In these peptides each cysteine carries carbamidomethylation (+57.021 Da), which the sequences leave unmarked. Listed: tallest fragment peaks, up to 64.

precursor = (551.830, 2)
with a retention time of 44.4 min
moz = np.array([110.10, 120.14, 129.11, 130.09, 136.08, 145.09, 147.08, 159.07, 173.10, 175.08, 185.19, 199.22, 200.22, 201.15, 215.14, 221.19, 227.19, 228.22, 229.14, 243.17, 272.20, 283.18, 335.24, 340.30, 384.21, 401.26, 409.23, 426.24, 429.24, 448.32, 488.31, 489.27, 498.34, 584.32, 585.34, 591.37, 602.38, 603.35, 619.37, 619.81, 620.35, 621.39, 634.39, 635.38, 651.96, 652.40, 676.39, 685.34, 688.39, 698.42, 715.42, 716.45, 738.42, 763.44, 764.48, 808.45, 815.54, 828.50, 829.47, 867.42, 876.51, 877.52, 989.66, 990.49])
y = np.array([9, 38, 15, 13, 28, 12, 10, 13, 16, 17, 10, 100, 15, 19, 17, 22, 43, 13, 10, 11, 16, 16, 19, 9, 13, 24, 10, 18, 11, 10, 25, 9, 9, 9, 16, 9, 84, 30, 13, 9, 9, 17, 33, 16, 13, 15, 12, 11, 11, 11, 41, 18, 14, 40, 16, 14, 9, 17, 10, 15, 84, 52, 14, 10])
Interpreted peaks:
129.11,y1-H2O
147.08,y1
159.07,imm(W)
199.22,a2
227.19,b2
335.24,y3
340.30,b3
448.32,y4
634.39,y5
635.38,y5 isotope
763.44,y6
764.48,y6 isotope
876.51,y7
877.52,y7 isotope
989.66,y8
990.49,y8 isotope
Top hit: LLLEWLSTK, 0.99
Formula: C53H87N11O14
Share of listed intensity explained: 37%

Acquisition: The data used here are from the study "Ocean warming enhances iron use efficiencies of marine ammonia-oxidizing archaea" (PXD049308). Sample from Nitrosopumilus maritimus SCM1. The digest was prepared with trypsin. The peptides were measured on Orbitrap Fusion. Expect fragment mass errors of up to 0.5 m/z.